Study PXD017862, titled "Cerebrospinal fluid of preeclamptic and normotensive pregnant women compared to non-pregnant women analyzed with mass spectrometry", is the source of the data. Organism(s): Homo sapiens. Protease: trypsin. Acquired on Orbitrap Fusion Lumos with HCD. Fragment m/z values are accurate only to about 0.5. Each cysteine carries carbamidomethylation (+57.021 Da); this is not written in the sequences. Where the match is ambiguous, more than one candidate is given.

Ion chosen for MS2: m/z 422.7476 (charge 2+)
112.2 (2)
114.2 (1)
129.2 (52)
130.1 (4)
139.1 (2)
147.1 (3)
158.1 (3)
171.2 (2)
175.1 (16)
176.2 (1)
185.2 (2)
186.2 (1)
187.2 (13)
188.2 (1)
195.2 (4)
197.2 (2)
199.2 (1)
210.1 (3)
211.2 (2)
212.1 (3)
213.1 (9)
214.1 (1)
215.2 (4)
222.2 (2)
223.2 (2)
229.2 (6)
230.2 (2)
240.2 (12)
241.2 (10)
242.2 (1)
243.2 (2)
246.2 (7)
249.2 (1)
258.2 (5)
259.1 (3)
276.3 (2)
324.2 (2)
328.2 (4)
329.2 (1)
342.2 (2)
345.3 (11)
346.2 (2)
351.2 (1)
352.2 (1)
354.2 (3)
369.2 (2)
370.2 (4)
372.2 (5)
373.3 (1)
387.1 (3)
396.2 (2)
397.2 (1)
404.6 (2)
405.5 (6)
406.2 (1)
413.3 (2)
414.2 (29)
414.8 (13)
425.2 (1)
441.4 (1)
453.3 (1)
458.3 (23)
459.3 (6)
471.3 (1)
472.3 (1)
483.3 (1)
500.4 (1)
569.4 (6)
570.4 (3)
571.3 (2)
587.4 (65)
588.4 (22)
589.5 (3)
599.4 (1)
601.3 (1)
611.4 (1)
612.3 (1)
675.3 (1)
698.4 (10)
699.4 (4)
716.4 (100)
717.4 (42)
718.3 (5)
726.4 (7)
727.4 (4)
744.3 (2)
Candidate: KEELVAR
How sure: firm, 99%
Modifications: none | Theoretical neutral mass: 843.4814 Da | Precursor error: -0.9 ppm | Backbone bonds with an ion: 6 of 6
Fragment ions: {"y6": 716.4, "y5": 587.4, "y6 M+1": 717.4, "y4": 458.3, "y5 M+1": 588.4, "y1": 175.1, "b2-18": 240.2, "y3": 345.3, "y6-18": 698.4, "y2": 246.2, "y4 M+1": 459.3, "y2-17": 229.2, "y5-18": 569.4, "b2": 258.2, "b3-17": 370.2, "y3-17": 328.2, "y1-17": 158.1, "b3-18": 369.2}